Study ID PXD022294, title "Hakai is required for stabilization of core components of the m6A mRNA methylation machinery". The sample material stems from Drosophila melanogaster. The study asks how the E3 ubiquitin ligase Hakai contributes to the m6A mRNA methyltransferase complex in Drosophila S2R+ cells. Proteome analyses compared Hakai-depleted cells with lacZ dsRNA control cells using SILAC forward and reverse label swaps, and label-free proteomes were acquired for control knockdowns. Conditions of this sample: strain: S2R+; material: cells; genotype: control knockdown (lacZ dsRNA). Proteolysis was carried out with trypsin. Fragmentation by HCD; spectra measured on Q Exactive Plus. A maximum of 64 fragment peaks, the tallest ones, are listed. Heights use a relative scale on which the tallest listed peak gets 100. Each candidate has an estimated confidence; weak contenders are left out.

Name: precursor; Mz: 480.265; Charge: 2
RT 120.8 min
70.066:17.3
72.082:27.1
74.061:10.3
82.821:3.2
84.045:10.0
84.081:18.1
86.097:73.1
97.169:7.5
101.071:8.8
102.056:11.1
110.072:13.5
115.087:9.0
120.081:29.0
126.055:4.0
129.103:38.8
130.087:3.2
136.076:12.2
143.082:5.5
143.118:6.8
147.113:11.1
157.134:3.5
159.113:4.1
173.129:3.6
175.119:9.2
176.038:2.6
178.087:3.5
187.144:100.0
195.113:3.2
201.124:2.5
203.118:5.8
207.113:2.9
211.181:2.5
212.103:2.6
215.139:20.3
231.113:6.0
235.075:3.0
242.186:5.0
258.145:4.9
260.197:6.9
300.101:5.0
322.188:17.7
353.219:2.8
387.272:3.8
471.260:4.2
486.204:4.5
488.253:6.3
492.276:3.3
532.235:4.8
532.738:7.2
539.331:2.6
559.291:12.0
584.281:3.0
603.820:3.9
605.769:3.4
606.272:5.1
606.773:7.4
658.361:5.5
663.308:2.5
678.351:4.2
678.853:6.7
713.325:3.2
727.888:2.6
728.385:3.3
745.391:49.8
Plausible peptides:
1) TLSVAC[+125.0477]IK - almost certain, 99%
PTMs: N-ethylmaleimide on C6 | Calculated monoisotopic mass: 958.5158 Da | Explained intensity: 60% | Bond coverage: 6 of 7 | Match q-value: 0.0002 | Source protein: Protein mini spindles (msps, Q9VEZ3) | Species: Drosophila melanogaster | Neutral mass: 958.515 Da | Residues whose order the peaks leave open: T1-L2
Peak assignments: y1 147.113; y2 260.197; y3 488.253; y4 559.291; y5 658.361; y6 745.391; b2 215.139; y1-18 129.103; y1-17 130.087; y2-18 242.186; a1 74.061; a2 187.144; precursor-18(2+) 471.260; int LS-28 173.129; int LS 201.124; int SVA 258.145; int AC[+125.0477] 300.101; int SVAC[+125.0477] 486.204; Imm-V 72.082; Imm-K-17 84.081; Imm-L/I 86.097